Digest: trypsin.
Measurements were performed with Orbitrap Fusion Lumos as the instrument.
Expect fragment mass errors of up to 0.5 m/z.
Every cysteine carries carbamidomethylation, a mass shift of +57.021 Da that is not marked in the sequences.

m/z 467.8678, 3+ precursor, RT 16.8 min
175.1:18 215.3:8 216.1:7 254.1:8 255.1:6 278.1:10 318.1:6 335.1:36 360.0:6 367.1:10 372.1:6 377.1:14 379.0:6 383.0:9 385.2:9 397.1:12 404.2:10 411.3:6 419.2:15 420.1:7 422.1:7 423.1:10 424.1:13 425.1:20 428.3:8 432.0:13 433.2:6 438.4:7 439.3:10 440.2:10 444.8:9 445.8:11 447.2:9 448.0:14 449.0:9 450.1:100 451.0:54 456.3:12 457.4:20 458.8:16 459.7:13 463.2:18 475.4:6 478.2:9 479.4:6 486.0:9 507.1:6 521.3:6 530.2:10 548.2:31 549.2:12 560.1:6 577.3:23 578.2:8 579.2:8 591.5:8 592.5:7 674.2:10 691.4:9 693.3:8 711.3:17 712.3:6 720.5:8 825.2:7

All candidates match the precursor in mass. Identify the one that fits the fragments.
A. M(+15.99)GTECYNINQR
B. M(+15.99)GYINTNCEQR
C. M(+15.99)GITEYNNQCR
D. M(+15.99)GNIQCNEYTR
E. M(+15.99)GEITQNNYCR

Candidate C. Matching b and y ions: 4 for A, 4 for B, 10 for C, 7 for D and 5 for E.

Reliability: very strong, 99%
Matched peaks: 175.1 (y1+), 335.1 (y2+), 404.2 (b7-H2O++), 419.2 (b4+), 463.2 (y3+), 530.2 (b5-H2O+), 548.2 (b5+), 549.2 (b5+ isotope), 577.3 (y4+), 578.2 (y4+ isotope), 674.2 (y5-NH3+), 691.4 (y5+), 693.3 (b6-H2O+), 711.3 (b6+), 712.3 (b6+ isotope), 825.2 (b7+)